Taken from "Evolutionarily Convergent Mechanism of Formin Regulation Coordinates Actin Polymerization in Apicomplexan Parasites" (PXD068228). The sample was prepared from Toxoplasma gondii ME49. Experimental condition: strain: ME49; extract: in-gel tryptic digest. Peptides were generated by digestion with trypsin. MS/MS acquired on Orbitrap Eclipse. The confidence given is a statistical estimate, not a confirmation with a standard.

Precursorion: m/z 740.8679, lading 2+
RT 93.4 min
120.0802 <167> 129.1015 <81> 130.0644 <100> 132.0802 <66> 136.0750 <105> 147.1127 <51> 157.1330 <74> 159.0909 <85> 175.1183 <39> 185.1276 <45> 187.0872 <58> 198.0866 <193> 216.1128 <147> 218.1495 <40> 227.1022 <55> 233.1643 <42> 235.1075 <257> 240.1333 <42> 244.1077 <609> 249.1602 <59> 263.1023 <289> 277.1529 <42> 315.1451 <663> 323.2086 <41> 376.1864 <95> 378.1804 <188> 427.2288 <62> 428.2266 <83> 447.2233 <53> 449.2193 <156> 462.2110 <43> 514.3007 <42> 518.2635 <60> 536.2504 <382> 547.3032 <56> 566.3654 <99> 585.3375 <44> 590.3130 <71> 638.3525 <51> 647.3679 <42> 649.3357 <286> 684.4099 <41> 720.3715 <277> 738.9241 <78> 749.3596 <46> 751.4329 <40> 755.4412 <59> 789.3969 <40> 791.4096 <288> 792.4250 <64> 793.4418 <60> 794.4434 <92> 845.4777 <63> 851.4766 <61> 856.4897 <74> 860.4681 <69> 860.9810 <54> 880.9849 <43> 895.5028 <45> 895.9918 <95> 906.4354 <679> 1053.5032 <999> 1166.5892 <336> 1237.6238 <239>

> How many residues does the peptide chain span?
It contains 14 residues.

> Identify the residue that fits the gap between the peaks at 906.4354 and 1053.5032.
They sit 147.0678 apart, and that matches phenylalanine (F) (residue mass 147.0684).

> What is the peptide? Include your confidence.
  GWALFDAALSAC[+57.0215]AK | 0.99

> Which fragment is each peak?
y1 +K (147.1127); y2 +A (218.1495); y3 +C[+57.0215] (378.1804); y4 +A (449.2193); y5 +S (536.2504); y6 +L (649.3357); y7 +A (720.3715); y8 +A (791.4096); y9 +D (906.4354); y10 +F (1053.5032); y11 +L (1166.5892); y12 +A (1237.6238); b2 +GW (244.1077); b3 +A (315.1451); b4 +L (428.2266); y1-18 (129.1015); a2 (216.1128); internal AL-28 (157.1330); internal AL (185.1276); internal FD-28 (235.1075); internal FD (263.1023); internal LFD (376.1864); internal ALFD (447.2233); Imm-F (120.0802); Imm-W (159.0909)

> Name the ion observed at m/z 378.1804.
The peak at m/z 378.1804 comes from y3, that is, the last 3 residues (CAK), charge 1+.

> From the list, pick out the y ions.
y1, y2, y3, y4, y5, y6, y7, y8, y9, y10, y11 and y12.

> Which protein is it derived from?
Uncharacterized protein (TGME49_268830, S8F0X4), residues 113 to 126.